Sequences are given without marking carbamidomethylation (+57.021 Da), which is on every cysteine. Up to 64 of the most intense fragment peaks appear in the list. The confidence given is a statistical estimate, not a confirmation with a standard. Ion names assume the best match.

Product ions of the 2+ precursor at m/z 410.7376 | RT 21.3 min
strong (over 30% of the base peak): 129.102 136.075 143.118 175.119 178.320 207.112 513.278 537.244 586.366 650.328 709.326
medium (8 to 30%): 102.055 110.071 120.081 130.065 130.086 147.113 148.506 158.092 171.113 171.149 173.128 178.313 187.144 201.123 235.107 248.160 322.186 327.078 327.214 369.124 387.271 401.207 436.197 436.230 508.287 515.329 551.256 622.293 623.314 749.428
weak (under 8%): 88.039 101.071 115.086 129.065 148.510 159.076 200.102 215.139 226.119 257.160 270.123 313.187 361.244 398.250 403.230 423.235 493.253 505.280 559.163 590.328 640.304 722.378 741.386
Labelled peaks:
mz,ion
101.071,imm(Q)
136.075,imm(Y)
158.092,y1-NH3+
175.119,y1+
207.112,a2+
235.107,b2+
257.160,y2-NH3+
313.187,internal AQI
387.271,y3+
515.329,y4+
586.366,y5+
749.428,y6+
Assignment: AYAQIVR (confidence 98%)
Mods: none
Formula: C37H61N11O10
Monoisotopic mass: 819.4603 Da
Precursor error: +0.4 ppm
Matched intensity: 30%
Bond coverage: 5 of 6
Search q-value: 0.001
Neutral mass: 819.461 Da
Likely interfering peptide: RAVADIDKLTK, 3+, precursor 410.58. Ions: y1+ 147.113, y2+ 248.160, b3+ 327.214, y3+ 361.244, b4+ 398.250, b5+ 513.278, b7+ 741.386

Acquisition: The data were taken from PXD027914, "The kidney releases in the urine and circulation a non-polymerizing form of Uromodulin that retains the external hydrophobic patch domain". Sample conditions: organism: Homo sapiens; method: Orbitrap Fusion Lumos, trypsin digest, EThcD. The protease here was trypsin. Fragmentation = HCD.